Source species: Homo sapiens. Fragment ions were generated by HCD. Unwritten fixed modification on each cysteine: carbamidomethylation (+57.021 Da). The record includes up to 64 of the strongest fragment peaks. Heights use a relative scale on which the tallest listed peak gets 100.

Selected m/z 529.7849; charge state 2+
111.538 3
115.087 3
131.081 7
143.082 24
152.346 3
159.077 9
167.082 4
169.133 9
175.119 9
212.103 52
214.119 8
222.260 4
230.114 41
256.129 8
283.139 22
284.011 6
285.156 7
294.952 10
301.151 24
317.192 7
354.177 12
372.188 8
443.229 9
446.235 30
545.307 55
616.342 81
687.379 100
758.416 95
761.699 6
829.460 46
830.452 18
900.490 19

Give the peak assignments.
115.087 [int(AA-CO)] | 131.081 [a2] | 143.082 [int(AA)] | 159.077 [b2] | 175.119 [y1] | 212.103 [b3-H2O] | 214.119 [int(AAA)] | 230.114 [b3] | 283.139 [b4-H2O] | 285.156 [int(AAAA)] | 301.151 [b4] | 317.192 [y3] | 354.177 [b5-H2O] | 372.188 [b5] | 443.229 [b6] | 446.235 [y4] | 545.307 [y5] | 616.342 [y6] | 687.379 [y7] | 758.416 [y8] | 829.460 [y9] | 900.490 [y10]

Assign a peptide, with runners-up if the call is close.
ASAAAAAVEAAR
Chance of being right: 0.99

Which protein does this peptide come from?
Nicotinate-nucleotide pyrophosphorylase [carboxylating] (QPRT, Q15274), residues 115 to 126.

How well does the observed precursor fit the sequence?
The computed m/z is 529.7831; the error is therefore +3.4 ppm.